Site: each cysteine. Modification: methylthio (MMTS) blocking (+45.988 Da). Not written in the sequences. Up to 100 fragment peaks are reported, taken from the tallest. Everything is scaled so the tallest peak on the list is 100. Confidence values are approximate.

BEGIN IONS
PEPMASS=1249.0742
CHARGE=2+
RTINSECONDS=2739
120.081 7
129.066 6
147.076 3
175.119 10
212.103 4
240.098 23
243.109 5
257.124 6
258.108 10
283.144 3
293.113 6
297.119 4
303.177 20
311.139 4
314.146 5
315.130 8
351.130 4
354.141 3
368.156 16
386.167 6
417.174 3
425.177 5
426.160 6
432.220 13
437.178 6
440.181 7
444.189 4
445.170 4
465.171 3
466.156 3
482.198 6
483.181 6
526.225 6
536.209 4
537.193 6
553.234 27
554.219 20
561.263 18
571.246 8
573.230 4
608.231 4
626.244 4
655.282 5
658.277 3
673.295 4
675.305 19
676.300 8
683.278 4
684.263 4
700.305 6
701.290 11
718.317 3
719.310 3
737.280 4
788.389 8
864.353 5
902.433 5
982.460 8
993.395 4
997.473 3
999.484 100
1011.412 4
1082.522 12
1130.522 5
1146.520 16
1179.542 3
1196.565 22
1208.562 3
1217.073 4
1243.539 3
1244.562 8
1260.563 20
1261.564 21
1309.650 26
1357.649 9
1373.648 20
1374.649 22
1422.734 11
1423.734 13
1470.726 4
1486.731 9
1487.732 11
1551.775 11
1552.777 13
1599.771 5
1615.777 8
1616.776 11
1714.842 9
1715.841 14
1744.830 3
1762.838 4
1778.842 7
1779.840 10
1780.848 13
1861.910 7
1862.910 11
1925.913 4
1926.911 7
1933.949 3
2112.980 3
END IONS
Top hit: EQQNAFYEILNM[Oxidation]PNLNEEQR with an M+1 precursor
Match probability: 85%
Formula: C106H162N30O38S
Backbone bonds with an ion: 17 of 19
Source protein: Immunoglobulin G-binding protein A (spa, P38507)
Residues whose order the peaks leave open: E1-Q2, N4-A5
Assignments: 999.48 is y8 | 553.23 is b5-H2O | 1309.65 is y11-CH4SO | 240.10 is b2-H2O | 1196.57 is y10-CH4SO | 1374.65 is y11 isotope | 1261.56 is y10 isotope | 1260.56 is y10 | 303.18 is y2 | 554.22 is b5-NH3 | 1373.65 is y11 | 675.31 is y5 | 561.26 is y4 | 368.16 is b3-H2O | 1146.52 is y9 | 1715.84 is y14-CH4SO isotope | 1780.85 is y14 2nd isotope | 1552.78 is y13-CH4SO isotope | 1423.73 is y12-CH4SO isotope | 432.22 is y3 | 1082.52 is y9-CH4SO | 1422.73 is y12-CH4SO | 701.29 is b6-NH3 | 1616.78 is y13 isotope | 1487.73 is y12 isotope | 1551.78 is y13-CH4SO | 1862.91 is y15-CH4SO isotope | 1779.84 is y14 isotope | 175.12 is y1 | 258.11 is b2 | 1486.73 is y12 | 1714.84 is y14-CH4SO | 982.46 is y8-NH3 | 788.39 is y6 | 1615.78 is y13 | 571.25 is b5 | 120.08 is imm. F | 1778.84 is y14 | 1926.91 is y15 isotope | 440.18 is internal FYE | 1861.91 is y15-CH4SO | 482.20 is b4-H2O | 257.12 is internal QQ | 700.31 is b6-H2O | 386.17 is b3 | 483.18 is b4-NH3 | 293.11 is internal YE | 314.15 is internal QNA | 243.11 is internal QN | 864.35 is b7-NH3 | 902.43 is y7 | 212.10 is internal PN | 1925.91 is y15 | 993.40 is b8-NH3 | 311.14 is internal FY | 1243.54 is y10-NH3 | 718.32 is b6 | 658.28 is y5-NH3 | 283.14 is internal FY-CO

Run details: Species in the dataset: Caenorhabditis elegans and Homo sapiens. Experimental condition: strain: HEK293; material: cells; extract: anti-HA immunoprecipitate; method: Q Exactive HF, HCD. Digested with trypsin. MS2 fragmentation method: HCD.